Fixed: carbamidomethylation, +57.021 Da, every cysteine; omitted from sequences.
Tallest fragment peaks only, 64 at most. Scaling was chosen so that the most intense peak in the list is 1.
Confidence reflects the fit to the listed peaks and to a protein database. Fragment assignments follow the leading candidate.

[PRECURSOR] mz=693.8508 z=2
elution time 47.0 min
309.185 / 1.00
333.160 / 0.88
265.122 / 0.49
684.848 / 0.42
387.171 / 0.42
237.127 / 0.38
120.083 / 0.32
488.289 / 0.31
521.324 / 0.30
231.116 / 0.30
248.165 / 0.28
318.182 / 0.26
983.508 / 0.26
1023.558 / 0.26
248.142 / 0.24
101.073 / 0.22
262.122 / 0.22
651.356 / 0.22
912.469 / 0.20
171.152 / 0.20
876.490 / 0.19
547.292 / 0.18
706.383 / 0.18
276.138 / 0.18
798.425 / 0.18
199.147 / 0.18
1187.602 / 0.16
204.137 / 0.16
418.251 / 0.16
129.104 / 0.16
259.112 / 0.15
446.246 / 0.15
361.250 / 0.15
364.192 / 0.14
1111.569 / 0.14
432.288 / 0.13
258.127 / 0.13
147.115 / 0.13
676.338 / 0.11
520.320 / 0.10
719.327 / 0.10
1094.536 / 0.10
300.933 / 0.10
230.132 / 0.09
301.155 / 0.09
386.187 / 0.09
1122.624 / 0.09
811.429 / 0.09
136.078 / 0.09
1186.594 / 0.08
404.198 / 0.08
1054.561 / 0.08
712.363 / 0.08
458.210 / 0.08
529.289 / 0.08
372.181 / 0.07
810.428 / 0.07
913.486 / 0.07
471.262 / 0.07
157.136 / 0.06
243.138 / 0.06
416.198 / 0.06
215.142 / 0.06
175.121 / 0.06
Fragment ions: y1+ +K (147.115), y2+ +G (204.137), y3+ +N (318.182), y5+ +GL (488.289), y6+ +Y (651.356), y7+ +F (798.425), y8+ +N (912.469), y9+ +A (983.508), y10+ +Q (1111.569), b2+ +QF (276.138), b3+ +Q (404.198), y1-H2O+ (129.104), y3-NH3+ (301.155), y5-NH3+ (471.262), y10-NH3+ (1094.536), b2-H2O+ (258.127), b2-NH3+ (259.112), b3-H2O+ (386.187), b3-NH3+ (387.171), b4-NH3+ (458.210), b6-NH3+ (719.327), a1+ (101.073), a2+ (248.142), precursor-H2O++ (684.848), int ANF (333.160), immonium F (120.083), immonium Y (136.078)
Peptide call: QFQANFYGLNGK 99%
Chemical formula: C64H91N17O18 | Error: +10.3 ppm | Explained intensity: 47% | Protein: DNA topoisomerase 1 (topA, A0A1D2KVS2) | Protein positions: 203-214 | Taxon: Brochothrix thermosphacta | Residues the ladder does not order: Q1-F2, G8-L9

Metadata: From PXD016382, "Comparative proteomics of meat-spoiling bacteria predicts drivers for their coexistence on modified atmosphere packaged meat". Sample details: material: bacterial cells; medium: meat simulation medium; time: exponential growth phase. Proteins were cut into peptides with trypsin. The fragmentation method was HCD, and the measurements were made on Q Exactive HF-X.